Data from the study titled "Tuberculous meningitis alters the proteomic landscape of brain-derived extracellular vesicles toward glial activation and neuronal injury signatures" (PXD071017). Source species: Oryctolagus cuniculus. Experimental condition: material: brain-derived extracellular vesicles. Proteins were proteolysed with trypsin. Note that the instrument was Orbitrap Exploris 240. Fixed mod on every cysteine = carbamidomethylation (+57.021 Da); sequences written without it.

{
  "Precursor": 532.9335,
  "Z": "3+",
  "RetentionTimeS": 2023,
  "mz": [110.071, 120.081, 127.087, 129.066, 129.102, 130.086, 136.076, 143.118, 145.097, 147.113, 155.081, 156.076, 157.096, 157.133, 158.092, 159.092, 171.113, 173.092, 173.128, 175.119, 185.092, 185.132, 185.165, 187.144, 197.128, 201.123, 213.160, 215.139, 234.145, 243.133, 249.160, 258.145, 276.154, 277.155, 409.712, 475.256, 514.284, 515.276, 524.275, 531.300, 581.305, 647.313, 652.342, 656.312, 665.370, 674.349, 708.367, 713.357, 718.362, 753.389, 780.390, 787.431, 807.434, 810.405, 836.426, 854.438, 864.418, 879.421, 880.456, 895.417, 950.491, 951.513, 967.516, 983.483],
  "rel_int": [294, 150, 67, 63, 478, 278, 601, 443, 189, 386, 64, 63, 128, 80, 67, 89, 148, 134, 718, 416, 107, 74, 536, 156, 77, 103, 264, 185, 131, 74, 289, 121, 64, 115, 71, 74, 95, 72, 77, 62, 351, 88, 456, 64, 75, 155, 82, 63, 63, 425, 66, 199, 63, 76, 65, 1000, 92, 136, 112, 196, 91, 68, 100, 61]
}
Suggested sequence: ATLEQAHQALEEEK - almost certain, 99%
Formula: C67H109N19O26
Calculated monoisotopic mass: 1595.7791 Da
Error: -0.3 ppm
Intensity explained: 21%
Bond coverage: 7 of 13
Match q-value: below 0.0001
Protein match: Guanylate cyclase soluble subunit alpha-1 (GUCY1A1, G1SLU7)
Position in protein: 176-189
Species: Oryctolagus cuniculus
Order not fixed by the main ion series: A1-T2, E4-A6, H7-Q8, L10-E12
What each peak is:
110.071	immonium H
129.102	y(1)-H2O
130.086	y(1)-NH3
145.097	a(2)
147.113	y(1)
155.081	b(2)-H2O
173.092	b(2)
258.145	y(2)-H2O
276.154	y(2)
647.313	y(5)
656.312	y(11)++
718.362	y(6)
879.421	b(8)
983.483	y(8)
Another precursor seems to contribute: VLTTAGSYVR, charge 2, m/z 533.80; its peaks: y(1) 175.119, b(2) 213.160, y(5) 581.305, y(6) 652.342, y(7) 753.389, y(8) 854.438, y(9) 967.516